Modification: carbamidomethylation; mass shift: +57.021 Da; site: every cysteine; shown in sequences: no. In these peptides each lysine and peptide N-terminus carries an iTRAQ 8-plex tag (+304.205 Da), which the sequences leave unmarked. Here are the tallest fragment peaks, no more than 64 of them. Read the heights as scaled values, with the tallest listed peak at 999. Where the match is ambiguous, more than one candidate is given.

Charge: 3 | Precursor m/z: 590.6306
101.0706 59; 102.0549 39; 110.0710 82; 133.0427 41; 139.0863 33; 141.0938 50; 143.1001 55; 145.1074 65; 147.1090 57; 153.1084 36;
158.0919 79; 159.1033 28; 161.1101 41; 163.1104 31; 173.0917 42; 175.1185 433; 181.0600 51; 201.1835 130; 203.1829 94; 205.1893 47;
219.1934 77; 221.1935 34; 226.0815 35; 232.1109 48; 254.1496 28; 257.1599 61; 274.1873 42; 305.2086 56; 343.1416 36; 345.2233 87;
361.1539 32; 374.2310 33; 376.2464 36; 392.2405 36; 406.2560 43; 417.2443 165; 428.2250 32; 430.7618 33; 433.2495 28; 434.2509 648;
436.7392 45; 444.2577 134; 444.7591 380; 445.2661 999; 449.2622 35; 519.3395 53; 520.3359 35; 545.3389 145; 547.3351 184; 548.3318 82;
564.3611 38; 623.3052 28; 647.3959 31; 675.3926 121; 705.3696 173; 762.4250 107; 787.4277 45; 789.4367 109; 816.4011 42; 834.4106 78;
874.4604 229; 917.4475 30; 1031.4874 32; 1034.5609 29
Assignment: ELQNM(ox)ECVTAVR
Probability: 99%
Also possible: nothing close
Mods: oxidation on M5
Precursor mass error: -3.1 ppm
Backbone bonds with an ion: 10 of 11
Residues the ladder does not order: V8-T9
Fragment annotation: Q immonium (101.0706) | E immonium (102.0549) | C(cam) immonium (133.0427) | y(1)-NH3+ (158.0919) | y(1)+ (175.1185) | y(2)-NH3+ (257.1599) | y(2)+ (274.1873) | whole tag (305.2086) | int(CVT-H2O) (343.1416) | y(3)+ (345.2233) | int(CVT) (361.1539) | a(1)+ (406.2560) | b(1)+ (434.2509) | a(2)+ (519.3395) | a(2)+ M+1 (520.3359) | y(5)+ (545.3389) | b(2)+ (547.3351) | b(2)+ M+1 (548.3318) | a(3)+ (647.3959) | b(3)+ (675.3926) | y(6)+ (705.3696) | b(4)+ (789.4367) | y(7)-H2O+ (816.4011) | y(7)+ (834.4106) | y(8)-CH4SO+ (917.4475) | y(9)-CH4SO+ (1031.4874)

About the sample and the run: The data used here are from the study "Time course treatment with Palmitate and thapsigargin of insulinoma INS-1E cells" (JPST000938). Sample organism: Rattus rattus. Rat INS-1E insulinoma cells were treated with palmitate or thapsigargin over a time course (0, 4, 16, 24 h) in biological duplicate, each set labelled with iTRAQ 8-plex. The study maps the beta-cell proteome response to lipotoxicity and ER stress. Experimental condition: material: INS-1E insulinoma cells; strain: INS-1E. The peptides come from proteins digested with trypsin. Peptides were fragmented with HCD and the spectra were recorded on LTQ Orbitrap Velos.